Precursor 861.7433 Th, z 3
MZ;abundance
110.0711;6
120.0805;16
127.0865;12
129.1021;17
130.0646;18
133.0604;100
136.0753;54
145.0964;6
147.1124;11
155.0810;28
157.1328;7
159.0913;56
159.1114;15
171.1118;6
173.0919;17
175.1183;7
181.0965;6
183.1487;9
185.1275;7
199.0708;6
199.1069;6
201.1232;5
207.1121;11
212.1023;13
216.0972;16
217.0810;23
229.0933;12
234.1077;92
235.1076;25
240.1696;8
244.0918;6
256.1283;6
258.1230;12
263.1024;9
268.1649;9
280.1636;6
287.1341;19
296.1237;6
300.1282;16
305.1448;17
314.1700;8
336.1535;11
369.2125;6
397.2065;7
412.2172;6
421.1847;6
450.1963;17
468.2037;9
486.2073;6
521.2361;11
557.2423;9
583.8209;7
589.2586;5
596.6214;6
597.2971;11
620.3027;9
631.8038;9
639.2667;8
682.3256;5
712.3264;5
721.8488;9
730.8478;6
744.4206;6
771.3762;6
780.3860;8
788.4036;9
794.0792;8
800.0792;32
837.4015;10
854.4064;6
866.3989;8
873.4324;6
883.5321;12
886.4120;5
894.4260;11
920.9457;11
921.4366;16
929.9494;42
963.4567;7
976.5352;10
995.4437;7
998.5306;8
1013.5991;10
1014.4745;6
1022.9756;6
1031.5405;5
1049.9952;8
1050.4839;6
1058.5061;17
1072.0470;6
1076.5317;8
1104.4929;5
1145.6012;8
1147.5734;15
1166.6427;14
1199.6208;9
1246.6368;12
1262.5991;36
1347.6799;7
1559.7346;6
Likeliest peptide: GPIENLSDHLADPTVNNAWAYATN (99%)
Formula: C113H167N31O39
Matched intensity: 69%
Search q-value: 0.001
Neutral mass: 2582.208 Da
Order taken from the database: G1-P2, N5-H9, P13-T14
Fragment assignments: 133.06 [y1]; 234.11 [y2]; 305.14 [y3]; 468.20 [y4]; 155.08 [b2]; 268.16 [b3]; 397.21 [b4]; 963.46 [b9]; 1076.53 [b10]; 1147.57 [b11]; 1262.60 [b12]; 631.80 [b12++]; 730.85 [b14++]; 780.39 [b15++]; 837.40 [b16++]; 894.43 [b17++]; 929.95 [b18++]; 1022.98 [b19++]; 1058.51 [b20++]; 216.10 [y2-H2O]; 217.08 [y2-NH3]; 287.13 [y3-H2O]; 450.20 [y4-H2O]; 521.24 [y5-H2O]; 721.85 [b14-H2O++]; 771.38 [b15-H2O++]; 920.95 [b18-H2O++]; 921.44 [b18-NH3++]; 1014.47 [b19-NH3++]; 1050.00 [b20-NH3++]; 127.09 [a2]; 240.17 [a3]; 369.21 [a4]; 145.10 [int. AT-CO]; 157.13 [int. LA-CO]; 171.11 [int. PT-CO]; 173.09 [int. AT]; 181.10 [int. PT-H2O]; 185.13 [int. LA]; 199.11 [int. PT]; 201.12 [int. LS]; 207.11 [int. AY-CO]; 229.09 [int. NN]; 235.11 [int. AY]; 244.09 [int. EN]; 258.12 [int. AW]; 300.13 [int. NNA]; 336.15 [int. YAT]; 412.22 [int. PTVN]; 421.18 [int. WAY]; 486.21 [int. NNAW]; 597.30 [int. PTVNNA]; 110.07 [imm(H)]; 136.08 [imm(Y)]; 159.09 [imm(W)]

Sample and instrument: Organism of origin: Marchantia polymorpha. Recorded for this sample: run type: fraction series; material: thallus with rhizoids; pooled conditions: Tak-1, Tak-2, Mpfer-1, Mpmri-1; extract: strong cation exchange fractionation; fraction: SCX fraction 7. The protein sample was treated with trypsin for digestion. Acquired on Q Exactive Plus with HCD.